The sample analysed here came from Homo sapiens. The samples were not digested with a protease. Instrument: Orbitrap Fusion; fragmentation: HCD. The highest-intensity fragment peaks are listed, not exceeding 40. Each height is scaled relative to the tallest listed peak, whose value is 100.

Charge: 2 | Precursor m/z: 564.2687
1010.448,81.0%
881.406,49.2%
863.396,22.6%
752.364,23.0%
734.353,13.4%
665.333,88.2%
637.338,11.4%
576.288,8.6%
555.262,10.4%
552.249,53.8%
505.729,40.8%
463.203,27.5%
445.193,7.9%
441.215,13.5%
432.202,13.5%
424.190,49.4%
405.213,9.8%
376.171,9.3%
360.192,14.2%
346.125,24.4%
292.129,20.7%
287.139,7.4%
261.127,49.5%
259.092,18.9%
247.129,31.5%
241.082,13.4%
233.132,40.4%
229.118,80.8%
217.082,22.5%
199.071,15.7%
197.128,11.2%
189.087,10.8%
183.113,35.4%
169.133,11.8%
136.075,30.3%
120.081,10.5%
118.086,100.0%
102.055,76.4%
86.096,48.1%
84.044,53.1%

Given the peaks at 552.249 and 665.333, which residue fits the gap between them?
The peaks are 113.084 apart, matching leucine or isoleucine (L/I) with residue mass 113.084.

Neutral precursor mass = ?
The expression (m/z − 1.00728) × 2 evaluates to 1126.523 Da.

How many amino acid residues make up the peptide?
A total of 9 residues.

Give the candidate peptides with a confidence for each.
M[Oxidation]LYQISEEV
Confidence in the match: very high, 99%

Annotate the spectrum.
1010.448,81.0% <b(8)>
881.406,49.2% <b(7)>
863.396,22.6% <b(7)-H2O>
752.364,23.0% <b(6)>
734.353,13.4% <b(6)-H2O>
665.333,88.2% <b(5)>
637.338,11.4% <a(5)>
576.288,8.6% <y(5)>
555.262,10.4% <parent-H2O(2+)>
552.249,53.8% <b(4)>
505.729,40.8% <unknown>
463.203,27.5% <y(4)>
445.193,7.9% <y(4)-H2O>
441.215,13.5% <unknown>
432.202,13.5% <unknown>
424.190,49.4% <b(3)>
405.213,9.8% <internal-LYQ>
376.171,9.3% <y(3)>
360.192,14.2% <b(3)-CH4SO>
346.125,24.4% <internal-SEE>
292.129,20.7% <internal-YQ>
287.139,7.4% <unknown>
261.127,49.5% <b(2)>
259.092,18.9% <internal-EE>
247.129,31.5% <y(2)>
241.082,13.4% <internal-EE-H2O>
233.132,40.4% <a(2)>
229.118,80.8% <y(2)-H2O>
217.082,22.5% <internal-SE>
199.071,15.7% <internal-SE-H2O>
197.128,11.2% <b(2)-CH4SO>
189.087,10.8% <internal-SE-CO>
183.113,35.4% <unknown>
169.133,11.8% <unknown>
136.075,30.3% <Y immonium>
120.081,10.5% <unknown>
118.086,100.0% <y(1)>
102.055,76.4% <E immonium>
86.096,48.1% <L/I immonium>
84.044,53.1% <E-H2O immonium>